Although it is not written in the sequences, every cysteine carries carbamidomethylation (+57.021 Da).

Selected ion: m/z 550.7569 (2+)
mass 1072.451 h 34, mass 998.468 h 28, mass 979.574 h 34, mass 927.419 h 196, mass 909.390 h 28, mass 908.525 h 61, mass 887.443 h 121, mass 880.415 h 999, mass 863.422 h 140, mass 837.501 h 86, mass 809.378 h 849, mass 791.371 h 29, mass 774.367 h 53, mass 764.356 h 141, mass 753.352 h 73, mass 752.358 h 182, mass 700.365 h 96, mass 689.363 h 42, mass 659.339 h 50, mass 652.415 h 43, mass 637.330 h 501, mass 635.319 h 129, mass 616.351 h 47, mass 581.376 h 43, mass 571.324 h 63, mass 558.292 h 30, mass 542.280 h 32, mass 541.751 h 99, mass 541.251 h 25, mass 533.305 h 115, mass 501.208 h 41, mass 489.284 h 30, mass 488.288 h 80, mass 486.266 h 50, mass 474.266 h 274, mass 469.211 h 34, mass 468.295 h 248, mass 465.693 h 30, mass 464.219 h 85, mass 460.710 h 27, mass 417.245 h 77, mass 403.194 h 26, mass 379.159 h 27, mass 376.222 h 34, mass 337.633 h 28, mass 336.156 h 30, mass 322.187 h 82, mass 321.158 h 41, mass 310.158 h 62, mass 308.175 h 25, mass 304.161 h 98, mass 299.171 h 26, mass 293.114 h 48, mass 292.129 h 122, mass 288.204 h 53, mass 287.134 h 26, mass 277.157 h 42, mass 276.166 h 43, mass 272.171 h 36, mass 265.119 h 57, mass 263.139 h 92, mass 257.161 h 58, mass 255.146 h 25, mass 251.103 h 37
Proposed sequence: GYAGDYGLER
Reliability: 0.90
Mods: none
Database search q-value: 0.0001
Precursor neutral mass: 1099.499 Da
Peaks accounted for: 304.161: y2 +ER, 417.245: y3 +L, 474.266: y4 +G, 637.330: y5 +Y, 752.358: y6 +D, 809.378: y7 +G, 880.415: y8 +A, 292.129: b3 +GYA, 287.134: y2-17, 791.371: y7-18, 541.751: precursor-18(2+)
Probable second peptide in the scan: M[Oxidation]QSSSHAAGGAALPVPR (3+, m/z 551.61): 272.171: y2, 468.295: y4, 581.376: y5, 652.415: y6, 908.525: y10, 979.574: y11, 1072.451: b12

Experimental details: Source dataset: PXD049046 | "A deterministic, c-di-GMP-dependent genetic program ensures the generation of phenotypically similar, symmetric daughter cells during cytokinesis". The sample was prepared from Myxococcus xanthus. Recorded for this sample: material: cells; treatment: biotin 100 µM and cephalexin 35 µg/ml; time: 4 h; medium: 1% CTT liquid medium; extract: streptavidin enrichment of biotinylated proteins, on-bead tryptic digest. enzyme=trypsin. The instrument was Orbitrap Exploris 480, and the fragmentation method was HCD.